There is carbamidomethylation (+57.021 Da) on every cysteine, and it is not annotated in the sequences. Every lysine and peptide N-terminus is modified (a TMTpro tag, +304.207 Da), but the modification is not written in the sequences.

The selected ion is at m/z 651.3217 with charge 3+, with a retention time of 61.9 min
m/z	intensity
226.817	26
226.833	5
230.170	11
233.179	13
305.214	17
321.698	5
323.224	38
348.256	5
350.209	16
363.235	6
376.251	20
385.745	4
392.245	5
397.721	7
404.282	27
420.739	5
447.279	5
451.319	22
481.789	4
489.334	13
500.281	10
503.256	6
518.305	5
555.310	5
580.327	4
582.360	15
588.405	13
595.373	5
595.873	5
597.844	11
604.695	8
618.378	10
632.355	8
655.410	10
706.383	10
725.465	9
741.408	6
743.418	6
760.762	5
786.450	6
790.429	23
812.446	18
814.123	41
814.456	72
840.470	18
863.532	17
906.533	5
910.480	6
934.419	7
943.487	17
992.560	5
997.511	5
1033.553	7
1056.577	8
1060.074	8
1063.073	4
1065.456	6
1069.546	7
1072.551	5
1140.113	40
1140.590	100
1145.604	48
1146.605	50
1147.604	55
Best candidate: VPPGMTMMYHAQER
Probability correct: 90%
Theoretical neutral mass: 1950.9439 Da; Error: -0.3 ppm; Backbone bonds with an ion: 6 of 13; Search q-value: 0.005
Peak identities: b1 404.28, cleaved tag 305.21, b4 655.41, y7 934.42, y8 1065.46, y4 503.26, b5 786.45
Likely also present: SYVSAMIAR (2+), giving b2 555.31, b4 741.41, b5 812.45, y8 910.48, b6 943.49, b7 1056.58

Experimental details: The digest was prepared with trypsin. Data acquired on Orbitrap Fusion Lumos.